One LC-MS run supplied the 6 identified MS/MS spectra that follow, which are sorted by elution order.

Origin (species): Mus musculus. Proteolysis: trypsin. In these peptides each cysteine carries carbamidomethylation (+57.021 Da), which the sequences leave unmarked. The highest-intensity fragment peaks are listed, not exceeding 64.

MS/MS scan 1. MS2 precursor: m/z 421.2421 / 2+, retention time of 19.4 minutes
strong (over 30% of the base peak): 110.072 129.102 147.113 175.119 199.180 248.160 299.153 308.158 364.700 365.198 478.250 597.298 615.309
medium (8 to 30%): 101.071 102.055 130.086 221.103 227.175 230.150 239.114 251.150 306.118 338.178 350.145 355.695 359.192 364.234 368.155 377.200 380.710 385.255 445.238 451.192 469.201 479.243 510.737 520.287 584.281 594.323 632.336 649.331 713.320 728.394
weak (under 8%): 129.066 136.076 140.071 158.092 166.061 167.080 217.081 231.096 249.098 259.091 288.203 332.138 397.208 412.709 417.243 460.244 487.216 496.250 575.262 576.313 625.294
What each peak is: 147.113 y1, 248.160 y2, 377.200 y3, 478.250 y4, 615.309 y5, 308.158 y5^2, 728.394 y6, 364.700 y6^2, 227.175 b2, 364.234 b3, 594.323 b5, 129.102 y1-18, 130.086 y1-17, 230.150 y2-18, 359.192 y3-18, 460.244 y4-18, 597.298 y5-18, 299.153 y5-18^2, 355.695 y6-18^2, 576.313 b5-18, 199.180 a2, 221.103 internal-HT-18, 231.096 internal-TE, 239.114 internal-HT, 251.150 internal-LH, 350.145 internal-HTE-18, 368.155 internal-HTE, 469.201 internal-HTET, 102.055 immonium E, 110.072 immonium H
ID: LLHTETK
Probability: 99%
Formula: C37H64N10O12
Error: -1.0 ppm
Share of listed intensity explained: 73%
Bonds covered: 6 of 6

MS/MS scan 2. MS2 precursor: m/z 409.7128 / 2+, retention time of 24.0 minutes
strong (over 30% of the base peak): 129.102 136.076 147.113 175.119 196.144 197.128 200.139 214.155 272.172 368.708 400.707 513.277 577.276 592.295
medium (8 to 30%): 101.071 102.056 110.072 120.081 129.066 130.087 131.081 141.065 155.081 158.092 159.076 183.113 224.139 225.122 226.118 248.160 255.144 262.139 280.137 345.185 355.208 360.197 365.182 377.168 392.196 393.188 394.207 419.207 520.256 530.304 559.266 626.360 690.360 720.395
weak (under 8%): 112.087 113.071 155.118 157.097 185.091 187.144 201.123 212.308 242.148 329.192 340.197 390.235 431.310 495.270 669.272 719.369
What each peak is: 175.119 y1, 272.172 y2, 419.207 y3, 520.256 y4, 577.276 y5, 690.360 y6, 242.148 b2, 158.092 y1-17, 255.144 y2-17, 355.208 y3-64, 513.277 y5-64, 559.266 y5-18, 280.137 y5-18^2, 626.360 y6-64, 224.139 b2-18, 225.122 b2-17, 101.071 a1, 214.155 a2, 400.707 precursor-18^2, 112.087 immonium R-17
ID: QLGTM[Oxidation]PR
Probability: 99%
Formula: C33H59N11O11S
Error: -0.7 ppm
Share of listed intensity explained: 42%
Bonds covered: 6 of 6

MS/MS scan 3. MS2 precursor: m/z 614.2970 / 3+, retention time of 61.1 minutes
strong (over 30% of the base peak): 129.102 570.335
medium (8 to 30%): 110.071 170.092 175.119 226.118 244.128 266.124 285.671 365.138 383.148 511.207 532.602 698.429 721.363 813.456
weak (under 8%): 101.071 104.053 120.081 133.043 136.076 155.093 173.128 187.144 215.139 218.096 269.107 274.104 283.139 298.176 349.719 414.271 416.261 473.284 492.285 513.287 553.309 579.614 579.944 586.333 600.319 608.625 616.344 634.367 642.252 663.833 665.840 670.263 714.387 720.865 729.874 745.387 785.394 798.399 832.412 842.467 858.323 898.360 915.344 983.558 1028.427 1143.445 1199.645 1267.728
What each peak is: 175.119 y1, 416.261 y3, 473.284 y4, 570.335 y5, 285.671 y5^2, 698.429 y6, 349.719 y6^2, 813.456 y7, 983.558 y9, 492.285 y9^2, 1199.645 y11, 600.319 y11^2, 665.840 y12^2, 729.874 y13^2, 798.399 y14^2, 532.602 y14^3, 383.148 b3, 511.207 b4, 642.252 b5, 858.323 b7, 915.344 b8, 1028.427 b9, 1143.445 b10, 553.309 y5-17, 720.865 y13-18^2, 721.363 y13-17^2, 365.138 b3-18, 218.096 a2, 608.625 precursor-17^3, 244.128 internal-DK, 266.124 internal-HQ, 269.107 internal-MH, 274.104 internal-TDG, 283.139 internal-PGQ, 101.071 immonium Q, 104.053 immonium M, 110.071 immonium H
ID: NMHQMTDGLDKPGQIR
Probability: 99%
Formula: C75H125N25O25S2
Error: -1.5 ppm
Share of listed intensity explained: 67%
Bonds covered: 12 of 15

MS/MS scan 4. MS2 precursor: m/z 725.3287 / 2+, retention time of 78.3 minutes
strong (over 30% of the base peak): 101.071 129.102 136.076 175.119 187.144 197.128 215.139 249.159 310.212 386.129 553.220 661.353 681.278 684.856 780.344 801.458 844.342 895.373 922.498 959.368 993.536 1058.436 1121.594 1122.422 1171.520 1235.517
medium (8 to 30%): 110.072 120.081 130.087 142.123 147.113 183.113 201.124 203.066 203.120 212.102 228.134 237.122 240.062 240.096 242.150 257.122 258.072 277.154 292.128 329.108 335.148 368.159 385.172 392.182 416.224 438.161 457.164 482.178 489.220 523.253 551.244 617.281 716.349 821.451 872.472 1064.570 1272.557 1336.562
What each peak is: 175.119 y1, 335.148 y2, 482.178 y3, 553.220 y4, 681.278 y5, 844.342 y6, 959.368 y7, 1122.422 y8, 1235.517 y9, 1336.562 y10, 215.139 b2, 489.220 y4-64, 617.281 y5-64, 780.344 y6-64, 895.373 y7-64, 1058.436 y8-64, 1171.520 y9-64, 1272.557 y10-64, 197.128 b2-18, 310.212 b3-18, 187.144 a2, 392.182 internal-LYD, 101.071 immonium Q, 136.076 immonium Y
ID: ITLYDYQAM[Oxidation]CR
Probability: 99%
Formula: C62H96N16O20S2
Error: +0.0 ppm
Share of listed intensity explained: 57%
Bonds covered: 10 of 10

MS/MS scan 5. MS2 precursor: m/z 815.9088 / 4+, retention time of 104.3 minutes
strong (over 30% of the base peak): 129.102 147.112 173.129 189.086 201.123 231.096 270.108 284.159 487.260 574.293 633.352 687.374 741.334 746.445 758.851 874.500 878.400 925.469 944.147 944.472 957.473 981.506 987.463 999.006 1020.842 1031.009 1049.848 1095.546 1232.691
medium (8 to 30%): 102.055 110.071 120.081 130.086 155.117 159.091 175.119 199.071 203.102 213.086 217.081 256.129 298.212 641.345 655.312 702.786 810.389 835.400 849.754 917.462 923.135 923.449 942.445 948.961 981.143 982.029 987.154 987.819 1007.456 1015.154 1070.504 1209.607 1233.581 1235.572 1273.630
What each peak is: 147.112 y1, 633.352 y6, 746.445 y7, 874.500 y8, 1232.691 y12, 957.473 y18^2, 1031.009 y19^2, 1273.630 y23^2, 944.147 y26^3, 987.154 y27^3, 1020.842 y28^3, 1049.848 y29^3, 201.123 b2, 129.102 y1-18, 130.086 y1-17, 925.469 y18-64^2, 948.961 y18-17^2, 999.006 y19-64^2, 284.159 b3-18, 835.400 b15-18^2, 173.129 a2, 102.055 immonium E, 110.071 immonium H, 120.081 immonium F
ID: LSTEGNLEDLKFPENM[Oxidation]GHGSTIQLSANTLK
Probability: 90%
Formula: C139H226N38O50S
Error: +0.9 ppm
Share of listed intensity explained: 46%
Bonds covered: 12 of 29

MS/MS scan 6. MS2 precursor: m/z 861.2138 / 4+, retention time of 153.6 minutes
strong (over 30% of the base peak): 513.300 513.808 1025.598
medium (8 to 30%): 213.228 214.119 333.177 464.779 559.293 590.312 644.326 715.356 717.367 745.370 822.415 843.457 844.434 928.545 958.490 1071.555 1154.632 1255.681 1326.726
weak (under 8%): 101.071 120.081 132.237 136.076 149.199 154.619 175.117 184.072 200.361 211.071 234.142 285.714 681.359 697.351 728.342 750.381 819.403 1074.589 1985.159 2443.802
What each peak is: 175.117 y1, 928.545 y8, 464.779 y8^2, 1025.598 y9, 513.300 y9^2, 1154.632 y10, 1255.681 y11, 1326.726 y12, 843.457 y30^4, 559.293 b5, 745.370 b6, 844.434 b7, 958.490 b8, 1071.555 b9, 728.342 b6-17, 214.119 internal-VN, 101.071 immonium Q
ID: AVQM[Oxidation]LWVNLIM[Oxidation]DTLASLALATEPPTESLLLR
Probability: 90%
Formula: C154H257N37O47S2
Error: -1.1 ppm
Share of listed intensity explained: 62%
Bonds covered: 12 of 30